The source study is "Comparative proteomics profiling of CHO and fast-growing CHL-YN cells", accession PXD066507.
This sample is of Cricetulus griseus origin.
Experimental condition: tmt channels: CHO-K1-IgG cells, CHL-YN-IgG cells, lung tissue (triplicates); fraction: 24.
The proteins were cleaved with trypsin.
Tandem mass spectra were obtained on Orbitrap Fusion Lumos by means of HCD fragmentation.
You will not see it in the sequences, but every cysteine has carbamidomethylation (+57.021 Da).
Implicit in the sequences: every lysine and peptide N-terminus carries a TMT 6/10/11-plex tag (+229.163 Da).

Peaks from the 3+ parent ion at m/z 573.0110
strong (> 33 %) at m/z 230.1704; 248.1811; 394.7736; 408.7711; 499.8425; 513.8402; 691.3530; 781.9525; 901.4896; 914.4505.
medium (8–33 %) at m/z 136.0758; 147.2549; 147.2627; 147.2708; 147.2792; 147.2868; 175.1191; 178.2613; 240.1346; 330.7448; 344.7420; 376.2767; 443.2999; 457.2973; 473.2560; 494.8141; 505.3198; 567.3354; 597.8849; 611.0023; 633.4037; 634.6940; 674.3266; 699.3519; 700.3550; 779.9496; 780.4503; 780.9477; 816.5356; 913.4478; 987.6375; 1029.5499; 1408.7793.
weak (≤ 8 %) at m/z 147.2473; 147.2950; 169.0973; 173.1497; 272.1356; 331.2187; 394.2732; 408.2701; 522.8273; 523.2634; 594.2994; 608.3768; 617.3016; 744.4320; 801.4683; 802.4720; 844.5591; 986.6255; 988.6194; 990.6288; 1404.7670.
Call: TKQPIPAAYNR (0.99)
Elemental formula: C72[13C]8H131N19[15N]2O20
Calculated monoisotopic mass: 1716.0088 Da
Mass error: +1.4 ppm
Matched intensity: 41%
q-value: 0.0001
Residues whose order the peaks leave open: Y9-N10
Identified fragments: 136.0758 -> imm(Y) | 175.1191 -> y1 | 230.1704 -> intact tag | 240.1346 -> int. PAA | 272.1356 -> y2-NH3 | 331.2187 -> b1 | 344.7420 -> b2^2+ | 408.7711 -> b3^2+ | 457.2973 -> b4^2+ | 513.8402 -> b5^2+ | 523.2634 -> y4 | 567.3354 -> precursor-NH3^3+ | 594.2994 -> y5 | 597.8849 -> b7^2+ | 633.4037 -> b8^2+ | 674.3266 -> y6-NH3 | 691.3530 -> y6 | 816.5356 -> b3 | 901.4896 -> y8 | 1029.5499 -> y9